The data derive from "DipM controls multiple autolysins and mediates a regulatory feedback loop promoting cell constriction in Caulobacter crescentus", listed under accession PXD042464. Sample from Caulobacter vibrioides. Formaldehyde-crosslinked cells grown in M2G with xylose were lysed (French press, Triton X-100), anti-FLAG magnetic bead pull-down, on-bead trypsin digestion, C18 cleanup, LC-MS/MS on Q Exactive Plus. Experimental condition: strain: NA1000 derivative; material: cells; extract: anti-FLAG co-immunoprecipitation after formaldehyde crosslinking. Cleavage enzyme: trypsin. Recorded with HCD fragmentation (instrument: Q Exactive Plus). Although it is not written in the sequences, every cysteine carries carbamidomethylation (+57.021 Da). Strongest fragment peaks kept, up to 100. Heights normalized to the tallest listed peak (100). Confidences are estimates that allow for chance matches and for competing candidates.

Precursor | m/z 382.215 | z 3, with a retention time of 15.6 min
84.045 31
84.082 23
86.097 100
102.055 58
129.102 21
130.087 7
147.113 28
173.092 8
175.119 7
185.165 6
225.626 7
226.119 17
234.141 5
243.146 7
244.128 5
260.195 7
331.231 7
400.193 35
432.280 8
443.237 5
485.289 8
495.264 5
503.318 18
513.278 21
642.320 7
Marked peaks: 147.113 y1 +K, 260.195 y2 +L, 331.231 y3 +A, 432.280 y4 +T, 503.318 y5 +A, 400.193 b3 +ERN, 513.278 b4 +I, 642.320 b5 +E, 129.102 y1-H2O, 130.087 y1-NH3, 495.264 b4-H2O, 102.055 a1, 173.092 AT internal, 226.119 ATA-H2O internal, 244.128 ATA internal, 84.045 E-H2O immonium, 84.082 K-NH3 immonium, 86.097 L/I immonium
Plausible peptides:
1) ERNIEATALK, probability 99%
Modified residues: none
Elemental formula: C48H85N15O17
Calculated monoisotopic mass: 1143.6248 Da
Backbone bonds with an ion: 7 of 9
Species: Caulobacter vibrioides
Neutral mass: 1143.623 Da
Residues the ladder does not order: E1-N3